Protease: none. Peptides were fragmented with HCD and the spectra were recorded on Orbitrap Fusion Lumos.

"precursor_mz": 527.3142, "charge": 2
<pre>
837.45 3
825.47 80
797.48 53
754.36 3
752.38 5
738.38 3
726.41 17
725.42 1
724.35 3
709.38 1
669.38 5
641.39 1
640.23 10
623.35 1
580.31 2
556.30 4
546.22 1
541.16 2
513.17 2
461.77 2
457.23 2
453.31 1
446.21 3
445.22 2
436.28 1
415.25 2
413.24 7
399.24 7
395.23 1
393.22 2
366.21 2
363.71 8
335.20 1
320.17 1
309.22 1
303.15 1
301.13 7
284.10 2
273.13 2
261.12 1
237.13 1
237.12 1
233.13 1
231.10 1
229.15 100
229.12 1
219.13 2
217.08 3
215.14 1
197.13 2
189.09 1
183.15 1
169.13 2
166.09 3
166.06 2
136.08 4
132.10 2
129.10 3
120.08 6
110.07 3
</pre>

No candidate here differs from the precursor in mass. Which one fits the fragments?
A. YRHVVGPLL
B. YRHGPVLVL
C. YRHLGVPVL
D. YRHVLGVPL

D: YRHVLGVPL.

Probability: 99%
Peak identities: y2 229.15 | b7 825.47 | a7 797.48 | b6 726.41 | b6^2 363.71 | b7^2 413.24 | b5 669.38 | Imm-Y 136.08 | b4 556.30 | Imm-H 110.07 | internal VP 197.13 | b3 457.23 | y1 132.10 | b8^2 461.77 | internal VP-CO 169.13 | b2-NH3 303.15 | b2 320.17 | b5^2 335.20 | internal HV 237.13 | a5 641.39 | b6-NH3 709.38